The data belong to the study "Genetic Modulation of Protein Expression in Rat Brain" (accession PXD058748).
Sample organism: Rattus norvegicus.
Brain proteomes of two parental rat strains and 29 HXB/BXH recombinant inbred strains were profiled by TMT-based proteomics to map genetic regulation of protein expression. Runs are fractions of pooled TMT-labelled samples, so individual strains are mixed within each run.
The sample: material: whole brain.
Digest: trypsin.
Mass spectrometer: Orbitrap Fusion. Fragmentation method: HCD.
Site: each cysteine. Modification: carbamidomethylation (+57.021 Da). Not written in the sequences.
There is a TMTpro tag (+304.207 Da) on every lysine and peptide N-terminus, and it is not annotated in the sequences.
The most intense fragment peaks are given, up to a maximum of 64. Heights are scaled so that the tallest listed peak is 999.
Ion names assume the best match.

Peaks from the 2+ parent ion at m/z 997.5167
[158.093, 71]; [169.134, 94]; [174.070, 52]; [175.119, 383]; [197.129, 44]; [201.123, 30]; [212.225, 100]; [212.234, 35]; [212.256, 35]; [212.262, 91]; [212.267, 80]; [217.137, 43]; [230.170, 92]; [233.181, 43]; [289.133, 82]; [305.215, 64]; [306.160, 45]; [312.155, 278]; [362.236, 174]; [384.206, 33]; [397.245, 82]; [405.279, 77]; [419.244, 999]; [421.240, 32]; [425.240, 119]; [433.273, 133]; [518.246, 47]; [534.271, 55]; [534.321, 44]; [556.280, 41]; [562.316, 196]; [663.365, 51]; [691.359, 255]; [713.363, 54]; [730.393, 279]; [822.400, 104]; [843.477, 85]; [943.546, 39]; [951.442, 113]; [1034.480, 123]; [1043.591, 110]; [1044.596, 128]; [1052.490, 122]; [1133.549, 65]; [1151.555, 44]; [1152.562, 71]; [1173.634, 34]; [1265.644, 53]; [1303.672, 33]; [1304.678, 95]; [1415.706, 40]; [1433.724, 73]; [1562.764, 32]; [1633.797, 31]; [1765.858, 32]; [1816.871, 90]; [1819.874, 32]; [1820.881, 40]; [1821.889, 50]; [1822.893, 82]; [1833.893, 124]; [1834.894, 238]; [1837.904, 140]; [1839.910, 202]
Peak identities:
mz,ion
419.244,y3
175.119,y1
730.393,y6
312.155,int PVD
691.359,b4
562.316,b3
362.236,b1
433.273,b2
1044.596,y9 13C
1034.480,b7-H2O
1052.490,b7
425.240,int IPVD
951.442,b6
1043.591,y9
822.400,b5
169.134,int PV-CO
843.477,y7
289.133,y2-NH3
405.279,a2
158.093,y1-NH3
1133.549,b8-H2O
305.215,whole tag
534.271,y4
713.363,y6-NH3
663.365,a4
306.160,y2
1151.555,b8
534.321,a3
197.129,int PV
556.280,int PVDIM
1303.672,y11
201.123,int TV
Proposed peptide: GAEEMETVIPVDIMR (prob. 99%)
Chemical formula: C79[13C]7H145N19[15N]2O28S2
Theoretical neutral mass: 1993.0185 Da
Error: +0.2 ppm
Intensity explained: 67%
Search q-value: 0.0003
Source protein: Parkinson disease protein 7 homolog (Park7, O88767)
Measured neutral mass: 1993.019 Da
Residues whose order the peaks leave open: P10-V11